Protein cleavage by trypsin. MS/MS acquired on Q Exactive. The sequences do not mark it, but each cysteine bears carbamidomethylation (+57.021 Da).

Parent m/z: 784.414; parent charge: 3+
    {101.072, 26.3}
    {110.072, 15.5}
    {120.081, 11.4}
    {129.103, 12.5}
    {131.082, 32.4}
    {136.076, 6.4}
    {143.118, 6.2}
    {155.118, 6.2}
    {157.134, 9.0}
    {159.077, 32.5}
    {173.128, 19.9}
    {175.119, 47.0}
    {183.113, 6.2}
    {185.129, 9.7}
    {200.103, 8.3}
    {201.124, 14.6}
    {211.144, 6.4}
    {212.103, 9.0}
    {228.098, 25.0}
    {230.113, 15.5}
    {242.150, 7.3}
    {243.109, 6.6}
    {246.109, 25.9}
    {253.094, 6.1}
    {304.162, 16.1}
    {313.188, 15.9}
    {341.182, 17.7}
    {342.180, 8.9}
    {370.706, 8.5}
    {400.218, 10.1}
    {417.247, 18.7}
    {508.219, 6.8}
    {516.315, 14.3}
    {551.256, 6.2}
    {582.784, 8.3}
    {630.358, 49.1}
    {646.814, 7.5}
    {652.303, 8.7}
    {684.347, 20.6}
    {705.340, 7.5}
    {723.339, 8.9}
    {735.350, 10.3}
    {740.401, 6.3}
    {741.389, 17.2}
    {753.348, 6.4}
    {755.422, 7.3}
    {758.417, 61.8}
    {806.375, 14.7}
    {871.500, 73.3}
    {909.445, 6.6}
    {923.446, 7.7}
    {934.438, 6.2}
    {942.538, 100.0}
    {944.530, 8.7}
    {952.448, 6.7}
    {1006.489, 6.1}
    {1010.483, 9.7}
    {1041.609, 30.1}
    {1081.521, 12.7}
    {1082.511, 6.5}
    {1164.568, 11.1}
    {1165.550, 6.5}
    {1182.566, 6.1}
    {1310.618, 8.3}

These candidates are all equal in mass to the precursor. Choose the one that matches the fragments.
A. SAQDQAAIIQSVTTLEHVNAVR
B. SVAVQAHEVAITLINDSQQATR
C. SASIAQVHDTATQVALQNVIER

C: SASIAQVHDTATQVALQNVIER.

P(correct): 99%
Annotated peaks:
- y1, 175.119
- y2, 304.162
- y3, 417.247
- y4, 516.315
- y5, 630.358
- y6, 758.417
- y7, 871.500
- y8, 942.538
- y9, 1041.609
- b2, 159.077
- b3, 246.109
- b9, 909.445
- b10, 1010.483
- b11, 1081.521
- b12, 1182.566
- y3-NH3, 400.218
- y6-H2O, 740.401
- y6-NH3, 741.389
- y6-H2O^2+, 370.706
- b3-H2O, 228.098
- b4-H2O, 341.182
- b12-H2O, 1164.568
- b12-NH3, 1165.550
- b12-H2O^2+, 582.784
- b13-H2O^2+, 646.814
- a2, 131.082
- int IA-CO, 157.134
- int SI-CO, 173.128
- int SI-H2O, 183.113
- int IA, 185.129
- int AQ, 200.103
- int SI, 201.124
- int TQ-H2O, 212.103
- int TQ, 230.113
- int LQ, 242.150
- int QN, 243.109
- int HD, 253.094
- int IAQ, 313.188
- int QNV, 342.180
- Imm-Q, 101.072
- Imm-H, 110.072